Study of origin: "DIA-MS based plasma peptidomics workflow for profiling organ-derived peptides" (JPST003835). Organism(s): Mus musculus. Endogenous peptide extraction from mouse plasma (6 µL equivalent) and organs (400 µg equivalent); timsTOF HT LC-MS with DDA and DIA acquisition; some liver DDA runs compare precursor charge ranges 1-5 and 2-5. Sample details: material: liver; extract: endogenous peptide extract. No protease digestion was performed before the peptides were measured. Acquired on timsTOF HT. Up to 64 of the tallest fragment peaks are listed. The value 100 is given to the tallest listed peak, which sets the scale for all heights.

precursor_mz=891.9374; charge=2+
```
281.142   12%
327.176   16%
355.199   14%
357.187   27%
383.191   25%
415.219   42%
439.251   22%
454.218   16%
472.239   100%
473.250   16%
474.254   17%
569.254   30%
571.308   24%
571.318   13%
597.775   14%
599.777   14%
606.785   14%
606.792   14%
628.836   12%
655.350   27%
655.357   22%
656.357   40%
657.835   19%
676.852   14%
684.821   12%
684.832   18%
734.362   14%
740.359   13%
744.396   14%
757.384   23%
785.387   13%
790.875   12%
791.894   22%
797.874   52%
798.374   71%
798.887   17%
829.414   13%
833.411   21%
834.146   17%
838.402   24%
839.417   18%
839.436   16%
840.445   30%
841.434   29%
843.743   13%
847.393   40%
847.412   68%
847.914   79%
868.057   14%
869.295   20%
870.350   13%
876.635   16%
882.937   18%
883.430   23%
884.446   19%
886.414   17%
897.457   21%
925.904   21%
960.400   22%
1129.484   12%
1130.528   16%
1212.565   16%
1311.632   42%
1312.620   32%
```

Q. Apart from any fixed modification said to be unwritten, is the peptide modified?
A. No modifications to list.

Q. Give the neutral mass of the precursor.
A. Evaluating 2 × (m/z − 1.00728) gives 1781.860 Da.

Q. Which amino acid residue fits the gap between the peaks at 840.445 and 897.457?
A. With a residue mass of 57.021, glycine (G) matches the gap of 57.012.

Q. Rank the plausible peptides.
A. EARVAQGQGEGEVGPEVA
Certainty: firm

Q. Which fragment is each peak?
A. 472.239 = y5+; 847.914 = b17++ iso1; 798.374 = b16++ iso1; 847.412 = b17++; 797.874 = b16++; 415.219 = y4+; 1311.632 = b13+; 840.445 = b8+; 357.187 = b3+; 655.350 = b6+; 383.191 = int(EVGP); 838.402 = b17-H2O++; 571.308 = y6+; 883.430 = prec-NH3++; 757.384 = y8+; 791.894 = y16++; 897.457 = b9+; 882.937 = prec-H2O++; 684.832 = b14++; 886.414 = y9+; 1212.565 = b12+; 606.785 = b12++; 597.775 = b12-H2O++